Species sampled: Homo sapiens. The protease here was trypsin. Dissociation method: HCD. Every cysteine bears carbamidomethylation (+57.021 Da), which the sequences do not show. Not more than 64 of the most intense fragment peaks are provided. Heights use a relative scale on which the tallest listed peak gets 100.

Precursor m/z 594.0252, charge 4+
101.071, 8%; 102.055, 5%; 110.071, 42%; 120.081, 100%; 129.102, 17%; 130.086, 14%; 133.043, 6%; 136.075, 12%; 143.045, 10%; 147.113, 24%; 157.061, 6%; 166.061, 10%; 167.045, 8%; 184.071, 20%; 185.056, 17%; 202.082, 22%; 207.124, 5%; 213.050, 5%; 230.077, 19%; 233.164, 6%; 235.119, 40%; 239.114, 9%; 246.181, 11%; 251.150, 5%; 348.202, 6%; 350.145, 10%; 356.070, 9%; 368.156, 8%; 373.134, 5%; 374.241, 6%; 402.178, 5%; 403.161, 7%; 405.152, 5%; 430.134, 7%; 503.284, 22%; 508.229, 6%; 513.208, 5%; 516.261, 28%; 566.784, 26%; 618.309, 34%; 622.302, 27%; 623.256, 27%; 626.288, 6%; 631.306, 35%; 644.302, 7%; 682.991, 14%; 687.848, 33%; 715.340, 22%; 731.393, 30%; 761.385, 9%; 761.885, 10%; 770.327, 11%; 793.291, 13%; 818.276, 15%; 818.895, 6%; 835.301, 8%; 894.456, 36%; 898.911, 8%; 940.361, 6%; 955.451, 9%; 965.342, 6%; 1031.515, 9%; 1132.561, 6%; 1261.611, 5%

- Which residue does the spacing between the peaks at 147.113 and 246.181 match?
  Delta = 99.068; match: valine (V) (residue mass 99.068).

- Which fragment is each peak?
  immonium F: 120.081
immonium H: 110.071
int PH: 235.119
y(7): 894.456
y(10)++: 631.306
y(5): 618.309
y(11)++: 687.848
y(6): 731.393
y(8)++: 516.261
int PHLCD: 623.256
y(10)-H2O++: 622.302
y(9)++: 566.784
y(1): 147.113
y(4): 503.284
y(17)+++: 715.340
a(2): 202.082
b(2): 230.077
y(1)-H2O: 129.102
y(16)+++: 682.991
y(1)-NH3: 130.086
immonium Y: 136.075
int PHLCDF: 770.327
y(2): 246.181
int DPH: 350.145
y(12)++ M+1: 761.885
y(15)++: 955.451
int TH: 239.114
y(8): 1031.515
y(12)++: 761.385
immonium Q: 101.071
int ETH: 368.156
y(14)++: 898.911
b(7)-NH3: 835.301
y(3): 374.241
int PHL: 348.202
immonium C(cam): 133.043
int PHLC: 508.229
y(9): 1132.561
y(13)++: 818.895
int PH-CO: 207.124
int THY: 402.178
int N(+0.98)EQ: 373.134
y(10): 1261.611
immonium E: 102.055
b(2)-NH3: 213.050
int HL: 251.150

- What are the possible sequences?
  NDPHLCDFIETHYLN(+0.98)EQVK (99%)